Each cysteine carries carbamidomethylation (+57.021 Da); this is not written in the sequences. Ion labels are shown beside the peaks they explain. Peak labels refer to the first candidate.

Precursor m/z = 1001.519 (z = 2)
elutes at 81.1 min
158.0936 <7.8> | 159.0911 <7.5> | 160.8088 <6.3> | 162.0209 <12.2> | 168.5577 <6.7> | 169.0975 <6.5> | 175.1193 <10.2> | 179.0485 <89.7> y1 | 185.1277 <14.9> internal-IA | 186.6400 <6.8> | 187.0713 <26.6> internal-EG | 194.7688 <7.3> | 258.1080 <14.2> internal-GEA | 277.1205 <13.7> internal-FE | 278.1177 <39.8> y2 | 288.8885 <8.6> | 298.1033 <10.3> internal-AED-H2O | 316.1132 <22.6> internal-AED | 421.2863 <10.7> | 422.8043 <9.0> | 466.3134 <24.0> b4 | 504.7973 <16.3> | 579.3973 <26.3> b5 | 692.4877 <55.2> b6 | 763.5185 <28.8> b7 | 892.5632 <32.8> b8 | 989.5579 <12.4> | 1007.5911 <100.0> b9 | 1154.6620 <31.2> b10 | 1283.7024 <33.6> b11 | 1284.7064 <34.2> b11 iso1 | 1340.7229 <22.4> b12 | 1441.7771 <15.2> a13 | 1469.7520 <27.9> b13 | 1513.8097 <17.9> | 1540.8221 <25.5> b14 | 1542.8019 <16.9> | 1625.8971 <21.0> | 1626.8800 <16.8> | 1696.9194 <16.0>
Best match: RPLVIIAEDFEGEALAVC - 99%
Calculated monoisotopic mass: 2001.0241 Da
Explained intensity: 76%
From protein: Heat shock protein 60 (MMYC01_201385, A0A175WCI9)
Protein positions: 271-288
Species: Madurella mycetomatis
Observed mass: 2001.023 Da
Residues the ladder does not order: R1-V4, L15-A16

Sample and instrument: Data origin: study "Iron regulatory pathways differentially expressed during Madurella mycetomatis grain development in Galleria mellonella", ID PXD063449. Sample from Madurella mycetomatis. The sample: strain: MM55; material: mycelia; treatment: iron limitation; time: 7 days; medium: iron-deplete yeast nitrogen base with glucose and glutamine, pH 6.5; extract: SDS lysate, FASP tryptic digest. Digestion protease: trypsin. For these measurements the instrument was Q Exactive and fragmentation was done by HCD.